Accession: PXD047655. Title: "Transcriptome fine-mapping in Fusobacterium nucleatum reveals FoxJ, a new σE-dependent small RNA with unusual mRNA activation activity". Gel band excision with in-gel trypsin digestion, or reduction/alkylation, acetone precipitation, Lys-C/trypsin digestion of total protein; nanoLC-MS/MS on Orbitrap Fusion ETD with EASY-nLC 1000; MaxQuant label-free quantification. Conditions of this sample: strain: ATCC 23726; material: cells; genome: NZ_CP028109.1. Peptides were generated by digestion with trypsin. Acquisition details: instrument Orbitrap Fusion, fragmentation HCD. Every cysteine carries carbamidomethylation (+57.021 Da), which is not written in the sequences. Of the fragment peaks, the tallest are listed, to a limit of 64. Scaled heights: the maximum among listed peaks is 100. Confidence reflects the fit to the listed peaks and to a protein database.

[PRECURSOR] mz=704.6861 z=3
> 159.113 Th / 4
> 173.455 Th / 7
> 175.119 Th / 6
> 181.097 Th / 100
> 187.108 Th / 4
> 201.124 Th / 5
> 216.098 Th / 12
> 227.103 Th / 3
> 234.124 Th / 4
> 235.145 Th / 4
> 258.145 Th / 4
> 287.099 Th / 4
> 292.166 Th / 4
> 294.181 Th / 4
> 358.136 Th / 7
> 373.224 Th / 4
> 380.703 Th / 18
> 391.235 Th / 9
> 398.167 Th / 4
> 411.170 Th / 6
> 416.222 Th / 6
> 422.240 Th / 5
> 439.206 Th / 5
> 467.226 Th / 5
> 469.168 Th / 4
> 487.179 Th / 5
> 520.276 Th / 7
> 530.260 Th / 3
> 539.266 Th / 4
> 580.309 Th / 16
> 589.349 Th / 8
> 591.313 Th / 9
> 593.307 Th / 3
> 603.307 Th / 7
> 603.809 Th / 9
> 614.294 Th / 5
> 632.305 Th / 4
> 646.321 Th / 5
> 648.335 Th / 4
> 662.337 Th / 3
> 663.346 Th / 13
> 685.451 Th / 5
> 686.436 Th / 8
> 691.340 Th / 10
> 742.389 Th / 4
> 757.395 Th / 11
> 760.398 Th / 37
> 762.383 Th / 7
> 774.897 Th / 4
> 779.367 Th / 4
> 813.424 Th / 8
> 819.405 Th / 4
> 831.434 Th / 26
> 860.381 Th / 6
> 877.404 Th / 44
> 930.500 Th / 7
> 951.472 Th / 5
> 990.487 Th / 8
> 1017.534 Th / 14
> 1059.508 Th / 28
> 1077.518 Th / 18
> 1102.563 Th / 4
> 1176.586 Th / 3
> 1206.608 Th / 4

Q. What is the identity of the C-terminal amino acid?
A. That is lysine (K).

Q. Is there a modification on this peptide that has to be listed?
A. Yes. To be listed: oxidation on M14.

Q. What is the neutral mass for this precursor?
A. 2111.036 Da, the result of (m/z minus 1.00728) times 3.

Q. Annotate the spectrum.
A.
- 877.404: b8
- 760.398: y8-CH4SO
- 831.434: y9-CH4SO
- 580.309: y6
- 663.346: y7-CH4SO
- 216.098: int(GTG)
- 591.313: b5
- 391.235: b3
- 990.487: b9
- 520.276: b4
- 762.383: b7
- 358.136: int(AGND)
- 860.381: b8-NH3
- 439.206: b8++
- 422.240: y4
- 287.099: int(GND)
- 648.335: b6
- 294.181: y2
- 292.166: b2
- 373.224: b3-H2O

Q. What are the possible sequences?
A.
1) KYVEAGNDLNIAPM(ox)GTGAFK, 0.99

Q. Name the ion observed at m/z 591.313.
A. m/z 591.313 represents b5, namely the first 5 residues (KYVEA), charge 1+.

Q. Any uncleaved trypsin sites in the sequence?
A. Yes, 1; the enzyme did not cut after K1.